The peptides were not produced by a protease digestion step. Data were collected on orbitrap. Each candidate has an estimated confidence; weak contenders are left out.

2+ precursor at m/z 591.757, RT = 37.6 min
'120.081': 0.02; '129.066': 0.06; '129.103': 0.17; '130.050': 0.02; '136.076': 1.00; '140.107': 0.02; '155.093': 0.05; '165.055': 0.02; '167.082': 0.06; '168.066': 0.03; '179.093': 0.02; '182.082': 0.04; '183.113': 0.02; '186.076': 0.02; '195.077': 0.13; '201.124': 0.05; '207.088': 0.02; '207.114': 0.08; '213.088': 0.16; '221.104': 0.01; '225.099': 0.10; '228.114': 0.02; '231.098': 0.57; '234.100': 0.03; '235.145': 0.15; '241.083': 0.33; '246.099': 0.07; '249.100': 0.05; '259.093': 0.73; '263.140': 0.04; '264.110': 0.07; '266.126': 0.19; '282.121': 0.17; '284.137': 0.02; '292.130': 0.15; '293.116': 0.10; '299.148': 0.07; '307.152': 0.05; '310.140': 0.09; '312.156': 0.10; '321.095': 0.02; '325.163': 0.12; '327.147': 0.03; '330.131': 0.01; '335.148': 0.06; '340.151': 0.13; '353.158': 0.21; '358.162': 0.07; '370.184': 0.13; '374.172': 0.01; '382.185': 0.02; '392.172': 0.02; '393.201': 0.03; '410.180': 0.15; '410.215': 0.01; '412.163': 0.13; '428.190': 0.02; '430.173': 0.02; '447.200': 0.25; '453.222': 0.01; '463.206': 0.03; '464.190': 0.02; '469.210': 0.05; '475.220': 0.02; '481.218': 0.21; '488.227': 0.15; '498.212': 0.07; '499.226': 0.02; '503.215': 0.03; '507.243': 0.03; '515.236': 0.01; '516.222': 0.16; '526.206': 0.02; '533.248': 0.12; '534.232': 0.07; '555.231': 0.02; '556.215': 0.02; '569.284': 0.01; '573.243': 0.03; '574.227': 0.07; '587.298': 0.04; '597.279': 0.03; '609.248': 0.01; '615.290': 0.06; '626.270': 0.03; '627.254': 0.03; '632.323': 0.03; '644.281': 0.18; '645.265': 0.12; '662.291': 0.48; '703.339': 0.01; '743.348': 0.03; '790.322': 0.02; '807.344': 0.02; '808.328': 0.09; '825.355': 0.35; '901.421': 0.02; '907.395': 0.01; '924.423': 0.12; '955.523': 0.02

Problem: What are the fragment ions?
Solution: 182.082: y1 +Y, 310.140: y2 +Q, 447.200: y3 +H, 534.232: y4 +S, 662.291: y6 +AG, 825.355: y7 +Y, 924.423: y8 +V, 259.093: b2 +EE, 358.162: b3 +V, 292.130: y2-H2O, 293.116: y2-NH3, 430.173: y3-NH3, 516.222: y4-H2O, 573.243: y5-H2O, 574.227: y5-NH3, 644.281: y6-H2O, 645.265: y6-NH3, 807.344: y7-H2O, 808.328: y7-NH3, 907.395: y8-NH3, 241.083: b2-H2O, 340.151: b3-H2O, 503.215: b4-H2O, 428.190: b8-H2O^2+, 231.098: a2, 129.066: int. AG, 207.088: int. SH-H2O, 225.099: int. SH, 235.145: int. VY-CO, 263.140: int. VY, 264.110: int. GSH-H2O, 266.126: int. HQ, 282.121: int. GSH, 335.148: int. SHQ-H2O, 353.158: int. SHQ, 410.180: int. GSHQ, 136.076: immonium Y

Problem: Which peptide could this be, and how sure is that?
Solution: EEVYAGSHQY
Reliability: 99%

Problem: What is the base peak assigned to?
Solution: m/z 136.076 is identified as immonium Y, representing the immonium ion of tyrosine.

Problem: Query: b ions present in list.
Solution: b2 and b3.

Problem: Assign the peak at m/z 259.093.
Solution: The peak at m/z 259.093 belongs to b2, i.e. the first 2 residues (EE), charge 1+.

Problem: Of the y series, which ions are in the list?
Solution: y1, y2, y3, y4, y6, y7 and y8.